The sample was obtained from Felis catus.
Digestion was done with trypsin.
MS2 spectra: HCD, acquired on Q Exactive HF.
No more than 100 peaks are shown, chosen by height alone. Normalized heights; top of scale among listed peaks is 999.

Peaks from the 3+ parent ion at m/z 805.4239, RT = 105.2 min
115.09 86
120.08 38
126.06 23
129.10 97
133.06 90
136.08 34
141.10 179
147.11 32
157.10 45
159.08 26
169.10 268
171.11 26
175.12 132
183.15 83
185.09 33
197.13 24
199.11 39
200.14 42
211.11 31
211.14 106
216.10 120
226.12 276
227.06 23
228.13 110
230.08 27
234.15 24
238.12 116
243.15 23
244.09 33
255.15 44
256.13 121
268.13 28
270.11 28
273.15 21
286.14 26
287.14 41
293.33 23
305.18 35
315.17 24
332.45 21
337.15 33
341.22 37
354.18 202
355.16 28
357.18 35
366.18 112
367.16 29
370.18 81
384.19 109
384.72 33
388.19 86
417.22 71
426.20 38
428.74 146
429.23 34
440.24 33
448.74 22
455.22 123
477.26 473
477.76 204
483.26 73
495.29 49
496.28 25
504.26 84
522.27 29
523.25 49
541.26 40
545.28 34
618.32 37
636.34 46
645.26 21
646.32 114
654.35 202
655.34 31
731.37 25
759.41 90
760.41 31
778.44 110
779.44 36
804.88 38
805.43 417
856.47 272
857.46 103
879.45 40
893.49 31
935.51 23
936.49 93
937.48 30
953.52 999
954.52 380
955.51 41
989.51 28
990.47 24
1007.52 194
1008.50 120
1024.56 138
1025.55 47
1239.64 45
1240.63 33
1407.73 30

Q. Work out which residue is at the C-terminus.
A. Arginine, written R.

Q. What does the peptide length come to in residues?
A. Peptide length = 24 residues.

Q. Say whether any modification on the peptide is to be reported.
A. None.

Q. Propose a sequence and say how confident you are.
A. LPSPTSAPQQPASQAPPLTQGQGR
P(correct): 99%

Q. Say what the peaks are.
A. int. AP-28 141.10, int. PS-28 157.10, int. SA 159.08, int. AP 169.10, int. PT-28 171.11, y1 175.12, a2 183.15, int. PS 185.09, int. PT 199.11, b2 211.14, int. SQ 216.10, int. PQ 226.12, int. SAP-18 238.12, int. SAP 256.13, int. SPT-18 268.13, int. SPT 286.14, int. ASQ 287.14, int. PQQ 354.18, int. PTSA 357.18, int. SAPQ 384.19, y4 417.22, y8^2 428.74, int. PASQA 455.22, y9^2 477.26, y9^2+i 477.76, b5 496.28, y10-17^2 504.26, int. PQQPA 522.27, int. PSPTSA 541.26, y5 545.28, b7-18 636.34, y6 646.32, b7 654.35, y7 759.41, y7+i 760.41, parent^3 805.43, y8 856.47, b9 879.45, y9-18 935.51, y9-17 936.49, y9 953.52, y9+i 954.52, b10-18 989.51, b10 1007.52, y10 1024.56, y12 1239.64, y14 1407.73

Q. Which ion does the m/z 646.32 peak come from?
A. m/z 646.32 is labelled y6, which refers to the last 6 residues (TQGQGR), charge 1+.

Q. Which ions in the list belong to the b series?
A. b2, b5, b7, b9 and b10.

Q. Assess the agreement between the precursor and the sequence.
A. m/z calculated: 805.4189. Resulting error: +6.2 ppm.

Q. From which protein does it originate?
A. Synapsin-1 (SYN1, A0ABI7VZJ9), residues 508 to 531.